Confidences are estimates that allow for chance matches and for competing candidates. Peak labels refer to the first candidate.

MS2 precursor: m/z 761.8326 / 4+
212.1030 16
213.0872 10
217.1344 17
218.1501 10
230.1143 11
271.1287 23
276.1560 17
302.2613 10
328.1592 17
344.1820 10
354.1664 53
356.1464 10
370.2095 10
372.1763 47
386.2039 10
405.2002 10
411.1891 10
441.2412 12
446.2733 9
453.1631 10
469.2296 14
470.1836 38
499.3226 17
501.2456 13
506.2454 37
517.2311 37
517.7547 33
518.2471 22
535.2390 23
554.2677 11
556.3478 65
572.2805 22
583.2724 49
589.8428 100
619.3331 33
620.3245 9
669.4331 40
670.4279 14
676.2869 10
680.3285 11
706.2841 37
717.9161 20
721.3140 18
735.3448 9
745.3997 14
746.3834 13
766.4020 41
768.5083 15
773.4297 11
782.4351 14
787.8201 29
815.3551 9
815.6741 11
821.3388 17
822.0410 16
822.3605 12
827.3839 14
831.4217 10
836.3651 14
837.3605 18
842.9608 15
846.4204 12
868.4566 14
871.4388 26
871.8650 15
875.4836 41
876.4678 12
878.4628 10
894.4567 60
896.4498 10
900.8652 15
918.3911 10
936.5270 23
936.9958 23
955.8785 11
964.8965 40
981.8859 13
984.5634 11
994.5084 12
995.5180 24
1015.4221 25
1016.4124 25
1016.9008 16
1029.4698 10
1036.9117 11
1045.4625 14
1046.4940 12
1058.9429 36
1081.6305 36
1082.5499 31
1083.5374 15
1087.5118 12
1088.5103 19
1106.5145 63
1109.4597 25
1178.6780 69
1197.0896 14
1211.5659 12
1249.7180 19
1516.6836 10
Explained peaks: 276.1560 -> y2 +EK, 405.2002 -> y3 +E, 506.2454 -> y4 +T, 619.3331 -> y5 +L, 766.4020 -> y6 +F, 894.4567 -> y8 +GA, 995.5180 -> y9 +T, 1082.5499 -> y10 +S, 1211.5659 -> y11 +E, 900.8652 -> y15^2, 964.8965 -> y17^2 +GA, 1015.4221 -> y18^2 +T, 1058.9429 -> y19^2 +S, 1109.4597 -> y20^2 +T, 212.1030 -> b2 +NP, 470.1836 -> b4 +EE, 583.2724 -> b5 +I, 680.3285 -> b6 +P, 827.3839 -> b7 +F, 955.8785 -> y17-H2O^2, 453.1631 -> b4-NH3, 230.1143 -> int. TGA, 344.1820 -> int. LTE, 354.1664 -> int. EEI-H2O, 356.1464 -> int. PEE, 372.1763 -> int. EEI, 469.2296 -> int. PEEI
ID: NPEEIPFTSTGAEYVC(+57.02)ESTGAFLTEEK + a calcium ion in place of two protons (+37.947 Da) (site open)
Assignment confidence: 90%
Species: Ectocarpus siliculosus | Precursor neutral mass: 3043.301 Da

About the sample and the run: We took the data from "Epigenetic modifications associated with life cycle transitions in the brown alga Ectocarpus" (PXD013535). Taxon: Ectocarpus siliculosus. Proteins were proteolysed with trypsin. Which instrument and fragmentation? Q Exactive HF-X and HCD.